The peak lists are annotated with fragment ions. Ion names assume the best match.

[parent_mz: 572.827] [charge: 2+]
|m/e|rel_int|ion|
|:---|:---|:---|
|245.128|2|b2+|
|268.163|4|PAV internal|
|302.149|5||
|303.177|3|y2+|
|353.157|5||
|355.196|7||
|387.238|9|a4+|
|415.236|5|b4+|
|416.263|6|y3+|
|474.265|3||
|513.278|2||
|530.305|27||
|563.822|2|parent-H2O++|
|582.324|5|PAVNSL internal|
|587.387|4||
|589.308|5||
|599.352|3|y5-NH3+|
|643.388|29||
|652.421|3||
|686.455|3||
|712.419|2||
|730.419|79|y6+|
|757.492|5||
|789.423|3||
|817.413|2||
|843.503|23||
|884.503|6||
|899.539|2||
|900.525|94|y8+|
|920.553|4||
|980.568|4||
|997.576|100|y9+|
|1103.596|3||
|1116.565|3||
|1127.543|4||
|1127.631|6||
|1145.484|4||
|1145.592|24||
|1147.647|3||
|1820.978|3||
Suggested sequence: FPAVNSLIQR
Match probability: 0.80
Measured neutral mass: 1143.639 Da

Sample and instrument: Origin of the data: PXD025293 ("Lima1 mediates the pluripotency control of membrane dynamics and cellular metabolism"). The origin of the sample is Mus musculus. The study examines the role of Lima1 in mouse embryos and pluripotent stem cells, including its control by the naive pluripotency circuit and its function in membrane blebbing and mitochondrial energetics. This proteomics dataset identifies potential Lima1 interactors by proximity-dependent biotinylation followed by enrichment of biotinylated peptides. The sample: treatment: proximity-dependent biotinylation of Lima1 interactors; extract: anti-biotin antibody enrichment of biotinylated peptides. Digestion: trypsin. Instrument | timsTOF Pro. Multiply charged fragments may be listed at their singly charged m/z, since the data were charge-deconvoluted.